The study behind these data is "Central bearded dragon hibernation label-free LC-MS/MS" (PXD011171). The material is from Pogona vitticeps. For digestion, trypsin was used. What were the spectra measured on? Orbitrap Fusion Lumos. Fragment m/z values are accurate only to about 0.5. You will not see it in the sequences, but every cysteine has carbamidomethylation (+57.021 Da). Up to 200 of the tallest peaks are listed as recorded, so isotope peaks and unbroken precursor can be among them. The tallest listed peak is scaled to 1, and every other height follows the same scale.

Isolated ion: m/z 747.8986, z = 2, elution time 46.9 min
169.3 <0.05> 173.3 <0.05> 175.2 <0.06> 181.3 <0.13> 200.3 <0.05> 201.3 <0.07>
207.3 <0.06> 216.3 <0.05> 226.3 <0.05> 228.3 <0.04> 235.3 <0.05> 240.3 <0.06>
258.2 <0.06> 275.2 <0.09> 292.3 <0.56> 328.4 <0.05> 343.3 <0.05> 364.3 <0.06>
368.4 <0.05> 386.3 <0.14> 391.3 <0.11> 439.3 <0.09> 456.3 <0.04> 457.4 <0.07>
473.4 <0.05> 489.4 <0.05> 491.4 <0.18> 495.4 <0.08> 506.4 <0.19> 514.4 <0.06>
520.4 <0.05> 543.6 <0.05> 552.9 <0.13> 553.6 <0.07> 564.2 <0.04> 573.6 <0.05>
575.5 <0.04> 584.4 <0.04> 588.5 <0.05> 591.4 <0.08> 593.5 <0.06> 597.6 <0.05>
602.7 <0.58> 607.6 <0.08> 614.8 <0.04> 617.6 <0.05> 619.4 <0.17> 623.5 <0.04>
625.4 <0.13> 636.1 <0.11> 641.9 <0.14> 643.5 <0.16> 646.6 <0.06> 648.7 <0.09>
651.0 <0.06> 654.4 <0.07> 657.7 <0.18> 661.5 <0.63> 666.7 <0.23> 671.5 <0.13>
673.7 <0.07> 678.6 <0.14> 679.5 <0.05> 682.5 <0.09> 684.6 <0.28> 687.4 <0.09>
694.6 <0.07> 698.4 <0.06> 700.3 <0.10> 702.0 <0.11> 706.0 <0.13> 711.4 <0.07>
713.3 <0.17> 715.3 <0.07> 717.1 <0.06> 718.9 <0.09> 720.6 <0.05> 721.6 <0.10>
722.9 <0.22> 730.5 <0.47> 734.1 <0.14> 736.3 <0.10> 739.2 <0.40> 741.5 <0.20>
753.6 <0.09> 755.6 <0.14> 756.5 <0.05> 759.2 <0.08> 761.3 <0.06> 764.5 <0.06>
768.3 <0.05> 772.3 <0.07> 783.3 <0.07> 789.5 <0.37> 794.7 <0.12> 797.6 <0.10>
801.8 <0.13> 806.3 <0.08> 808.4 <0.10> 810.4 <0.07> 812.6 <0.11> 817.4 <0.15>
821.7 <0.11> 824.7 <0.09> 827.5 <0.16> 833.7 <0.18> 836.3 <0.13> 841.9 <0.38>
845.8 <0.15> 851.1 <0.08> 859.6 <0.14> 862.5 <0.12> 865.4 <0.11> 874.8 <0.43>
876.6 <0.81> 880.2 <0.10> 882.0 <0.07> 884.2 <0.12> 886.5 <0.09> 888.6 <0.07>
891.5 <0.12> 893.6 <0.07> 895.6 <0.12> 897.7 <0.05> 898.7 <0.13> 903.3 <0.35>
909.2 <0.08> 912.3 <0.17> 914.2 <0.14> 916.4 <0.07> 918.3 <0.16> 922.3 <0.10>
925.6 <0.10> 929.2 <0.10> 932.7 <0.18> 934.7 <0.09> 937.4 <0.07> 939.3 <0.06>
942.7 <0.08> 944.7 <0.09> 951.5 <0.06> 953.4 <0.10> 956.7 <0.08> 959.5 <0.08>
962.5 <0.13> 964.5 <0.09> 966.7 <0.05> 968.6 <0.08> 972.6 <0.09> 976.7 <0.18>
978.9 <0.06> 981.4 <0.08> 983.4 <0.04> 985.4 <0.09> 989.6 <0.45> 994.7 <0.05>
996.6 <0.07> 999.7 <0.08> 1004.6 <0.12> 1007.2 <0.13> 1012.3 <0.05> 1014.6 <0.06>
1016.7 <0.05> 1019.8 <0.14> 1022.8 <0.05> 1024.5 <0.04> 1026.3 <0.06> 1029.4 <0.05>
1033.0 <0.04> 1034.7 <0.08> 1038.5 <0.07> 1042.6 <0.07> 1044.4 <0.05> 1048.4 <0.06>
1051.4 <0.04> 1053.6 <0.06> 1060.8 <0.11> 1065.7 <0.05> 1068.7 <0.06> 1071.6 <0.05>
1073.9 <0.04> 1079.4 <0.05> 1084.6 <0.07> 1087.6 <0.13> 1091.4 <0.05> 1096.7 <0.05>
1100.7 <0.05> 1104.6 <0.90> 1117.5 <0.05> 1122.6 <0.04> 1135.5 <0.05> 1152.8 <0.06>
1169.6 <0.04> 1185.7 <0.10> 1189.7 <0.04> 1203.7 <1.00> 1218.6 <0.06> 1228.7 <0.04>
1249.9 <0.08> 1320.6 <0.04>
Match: YQVDLSKGLTNTR
Estimated probability: 99%
PTMs: none
Theoretical neutral mass: 1493.7838 Da
Precursor error: -0.8 ppm
Matched intensity: 32%
Bonds covered: 9 of 12
Source protein: Sodium/potassium-transporting ATPase subunit alpha (LOC110081459, A0ABM5F4D5)
Measured neutral mass: 1493.783 Da
Order not shown by the fragments: Y1-Q2, T10-T12
Ions assigned: {"1203.7": "y11", "1104.6": "y10", "876.6": "y8", "661.5": "y6", "602.7": "y11++", "292.3": "b2", "989.6": "y9", "739.2": "precursor-H2O++", "789.5": "y7", "506.4": "b4", "491.4": "y4", "619.4": "b5", "643.5": "y6-H2O", "859.6": "y8-NH3", "1087.6": "b10-H2O or y10-NH3", "552.9": "y10++", "891.5": "b8", "1004.6": "b9", "391.3": "b3", "275.2": "b2-NH3", "972.6": "y9-NH3", "591.4": "a5", "495.4": "y9++", "175.2": "y1", "258.2": "y2-H2O"}